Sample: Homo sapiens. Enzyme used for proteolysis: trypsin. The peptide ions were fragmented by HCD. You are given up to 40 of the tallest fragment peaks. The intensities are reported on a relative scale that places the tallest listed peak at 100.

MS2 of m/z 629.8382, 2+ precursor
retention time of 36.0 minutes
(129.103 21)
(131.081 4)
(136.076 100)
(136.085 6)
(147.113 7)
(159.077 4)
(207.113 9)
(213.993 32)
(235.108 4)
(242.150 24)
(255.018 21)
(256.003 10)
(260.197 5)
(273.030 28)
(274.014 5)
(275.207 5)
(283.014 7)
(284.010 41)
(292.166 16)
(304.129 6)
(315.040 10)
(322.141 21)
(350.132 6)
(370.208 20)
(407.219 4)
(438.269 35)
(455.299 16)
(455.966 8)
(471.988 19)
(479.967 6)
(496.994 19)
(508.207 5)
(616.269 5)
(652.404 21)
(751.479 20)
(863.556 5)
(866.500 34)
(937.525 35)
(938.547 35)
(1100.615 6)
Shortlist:
1. TGYAN(+0.98)VTIYKK	firm, 99%
Mods: deamidation on N5; Explained intensity: 53%; Bond coverage: 8 of 10; Protein's organism: Homo sapiens; Neutral mass: 1257.662 Da
Identified fragments:
(129.103 21) "y1-H2O"
(131.081 4) "a2"
(136.076 100) "Imm-Y"
(136.085 6) "none"
(147.113 7) "y1"
(159.077 4) "b2"
(207.113 9) "int(YA-CO)"
(213.993 32) "none"
(235.108 4) "int(YA)"
(242.150 24) "none"
(255.018 21) "none"
(256.003 10) "none"
(260.197 5) "none"
(273.030 28) "none"
(274.014 5) "none"
(275.207 5) "y2"
(283.014 7) "none"
(284.010 41) "none"
(292.166 16) "int(YK)"
(304.129 6) "b3-H2O"
(315.040 10) "none"
(322.141 21) "b3"
(350.132 6) "int(YAN(+0.98))"
(370.208 20) "none"
(407.219 4) "none"
(438.269 35) "y3"
(455.299 16) "none"
(455.966 8) "none"
(471.988 19) "none"
(479.967 6) "none"
(496.994 19) "none"
(508.207 5) "b5"
(616.269 5) "none"
(652.404 21) "y5"
(751.479 20) "y6"
(863.556 5) "none"
(866.500 34) "y7"
(937.525 35) "y8"
(938.547 35) "none"
(1100.615 6) "y9"